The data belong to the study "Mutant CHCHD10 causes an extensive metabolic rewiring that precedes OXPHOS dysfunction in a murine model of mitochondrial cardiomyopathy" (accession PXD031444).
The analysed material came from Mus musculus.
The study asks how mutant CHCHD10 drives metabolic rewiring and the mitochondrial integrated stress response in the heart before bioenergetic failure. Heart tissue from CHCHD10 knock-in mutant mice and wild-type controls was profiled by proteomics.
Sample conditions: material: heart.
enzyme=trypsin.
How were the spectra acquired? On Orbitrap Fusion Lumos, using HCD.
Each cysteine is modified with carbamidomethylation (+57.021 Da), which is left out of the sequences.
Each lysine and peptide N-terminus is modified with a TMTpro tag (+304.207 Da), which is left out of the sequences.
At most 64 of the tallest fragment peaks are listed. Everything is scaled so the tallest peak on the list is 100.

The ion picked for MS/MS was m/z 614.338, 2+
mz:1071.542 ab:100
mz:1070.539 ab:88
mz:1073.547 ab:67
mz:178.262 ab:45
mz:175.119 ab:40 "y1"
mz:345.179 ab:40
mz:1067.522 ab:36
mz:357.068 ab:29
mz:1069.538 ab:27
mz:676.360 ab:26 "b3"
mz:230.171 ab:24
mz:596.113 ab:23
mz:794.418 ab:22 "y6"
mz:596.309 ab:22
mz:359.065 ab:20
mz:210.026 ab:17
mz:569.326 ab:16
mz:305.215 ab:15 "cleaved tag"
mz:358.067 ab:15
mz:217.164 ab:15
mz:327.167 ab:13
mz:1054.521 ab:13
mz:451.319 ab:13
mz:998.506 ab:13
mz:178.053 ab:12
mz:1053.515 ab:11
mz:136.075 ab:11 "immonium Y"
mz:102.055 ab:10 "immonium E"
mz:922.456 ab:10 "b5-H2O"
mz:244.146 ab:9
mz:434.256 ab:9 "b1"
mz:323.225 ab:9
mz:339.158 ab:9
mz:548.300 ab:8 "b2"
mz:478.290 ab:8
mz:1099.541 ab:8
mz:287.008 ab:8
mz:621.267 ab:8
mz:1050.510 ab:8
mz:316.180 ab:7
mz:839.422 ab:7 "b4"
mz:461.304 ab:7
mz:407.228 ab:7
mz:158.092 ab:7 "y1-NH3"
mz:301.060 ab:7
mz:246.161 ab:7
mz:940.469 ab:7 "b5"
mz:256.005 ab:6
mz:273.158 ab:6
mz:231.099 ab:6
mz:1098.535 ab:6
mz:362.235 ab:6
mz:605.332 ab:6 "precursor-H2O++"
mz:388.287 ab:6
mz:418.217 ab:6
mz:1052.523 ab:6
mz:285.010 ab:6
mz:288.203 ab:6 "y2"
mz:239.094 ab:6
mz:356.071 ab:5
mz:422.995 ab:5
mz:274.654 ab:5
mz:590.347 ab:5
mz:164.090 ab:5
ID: ENQYTLR - very high, 99%
Calculated mass: 1226.6580 Da; Protein match: Laminin subunit alpha-4 (Lama4, P97927); Position in protein: 322-328; Species: Mus musculus; Measured neutral mass: 1226.661 Da; Order not fixed by the main ion series: none